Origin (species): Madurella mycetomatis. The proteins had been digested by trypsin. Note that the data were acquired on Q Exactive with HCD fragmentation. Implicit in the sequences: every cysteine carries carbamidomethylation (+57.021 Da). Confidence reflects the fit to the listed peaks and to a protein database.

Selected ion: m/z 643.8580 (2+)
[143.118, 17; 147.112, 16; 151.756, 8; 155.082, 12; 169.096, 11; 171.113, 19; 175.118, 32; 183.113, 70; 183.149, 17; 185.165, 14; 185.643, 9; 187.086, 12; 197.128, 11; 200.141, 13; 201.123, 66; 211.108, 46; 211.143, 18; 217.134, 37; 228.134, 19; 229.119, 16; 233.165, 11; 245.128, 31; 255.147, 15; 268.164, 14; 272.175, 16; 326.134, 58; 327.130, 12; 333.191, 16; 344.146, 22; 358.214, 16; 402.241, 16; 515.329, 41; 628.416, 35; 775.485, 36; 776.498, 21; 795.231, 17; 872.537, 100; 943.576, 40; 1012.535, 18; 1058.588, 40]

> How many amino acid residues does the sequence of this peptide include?
It contains 11 residues.

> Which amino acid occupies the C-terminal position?
Arginine, written R.

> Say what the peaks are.
169.096 (internal AP), 175.118 (y1), 200.141 (internal LN-28), 201.123 (a2), 211.108 (b2-18), 217.134 (internal PF-28), 228.134 (internal LN), 229.119 (b2), 245.128 (internal PF), 326.134 (b3-18), 344.146 (b3), 358.214 (internal PFI), 402.241 (y3), 515.329 (y4), 628.416 (y5), 775.485 (y6), 872.537 (y7), 943.576 (y8), 1058.588 (y9)

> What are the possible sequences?
EVDAPFILNLR, near certain, 99%

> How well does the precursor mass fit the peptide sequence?
With a calculated m/z of 643.8588, the error comes to -1.2 ppm.